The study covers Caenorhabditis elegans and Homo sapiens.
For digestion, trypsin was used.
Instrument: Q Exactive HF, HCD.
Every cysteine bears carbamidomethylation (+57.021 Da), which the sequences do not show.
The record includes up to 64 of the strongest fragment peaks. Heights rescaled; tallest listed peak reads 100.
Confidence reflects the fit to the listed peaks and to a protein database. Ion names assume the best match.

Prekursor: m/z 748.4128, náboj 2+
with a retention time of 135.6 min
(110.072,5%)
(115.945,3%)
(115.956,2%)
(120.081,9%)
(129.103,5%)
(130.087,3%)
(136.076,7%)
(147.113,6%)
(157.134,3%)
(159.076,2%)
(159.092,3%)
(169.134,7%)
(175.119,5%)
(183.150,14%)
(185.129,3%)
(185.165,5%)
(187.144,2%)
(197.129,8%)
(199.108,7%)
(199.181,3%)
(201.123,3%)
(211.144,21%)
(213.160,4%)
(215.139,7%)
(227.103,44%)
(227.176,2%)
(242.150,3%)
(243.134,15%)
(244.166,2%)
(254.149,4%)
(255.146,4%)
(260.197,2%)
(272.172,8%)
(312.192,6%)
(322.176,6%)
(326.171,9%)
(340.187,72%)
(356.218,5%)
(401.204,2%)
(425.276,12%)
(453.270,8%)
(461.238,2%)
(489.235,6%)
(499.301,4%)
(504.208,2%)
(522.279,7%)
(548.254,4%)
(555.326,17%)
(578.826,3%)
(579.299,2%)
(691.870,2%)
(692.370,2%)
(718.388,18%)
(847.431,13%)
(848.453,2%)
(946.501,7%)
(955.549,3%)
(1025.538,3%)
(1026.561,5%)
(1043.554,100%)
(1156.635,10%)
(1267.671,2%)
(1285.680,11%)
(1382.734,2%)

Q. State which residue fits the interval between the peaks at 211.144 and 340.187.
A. The match is glutamate (E): gap 129.043, residue mass 129.043.

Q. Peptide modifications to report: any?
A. None to report.

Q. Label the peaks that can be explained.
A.
y_1+ 175.119
y_2+ 272.172
y_5+ 555.326
y_6+ 718.388
y_7+ 847.431
y_8+ 946.501
y_9+ 1043.554
y_9++ 522.279
y_10+ 1156.635
y_10++ 578.826
y_11+ 1285.680
y_12+ 1382.734
y_12++ 691.870
b_2+ 211.144
b_3+ 340.187
b_4+ 453.270
y_2-NH3+ 255.146
y_9-H2O+ 1025.538
y_11-H2O+ 1267.671
b_3-H2O+ 322.176
a_2+ 183.150
a_3+ 312.192
a_4+ 425.276
internal-PV-CO 169.134
internal-PV 197.129
internal-PE-CO 199.108
internal-EL-CO 215.139
internal-PE 227.103
internal-EL 243.134
internal-PVE 326.171
internal-PVEY 489.235
immonium Y 136.076
y_12++ iso1 692.370

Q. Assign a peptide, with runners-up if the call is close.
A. LPELPVEYPSVPR 0.99

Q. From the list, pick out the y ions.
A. y1, y2, y5, y6, y7, y8, y9, y10, y11 and y12.

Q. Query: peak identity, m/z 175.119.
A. Identity of m/z 175.119: y_1+ - the last residue (R), charge 1+.

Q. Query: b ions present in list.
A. b2, b3 and b4.

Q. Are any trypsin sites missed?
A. Zero missed sites.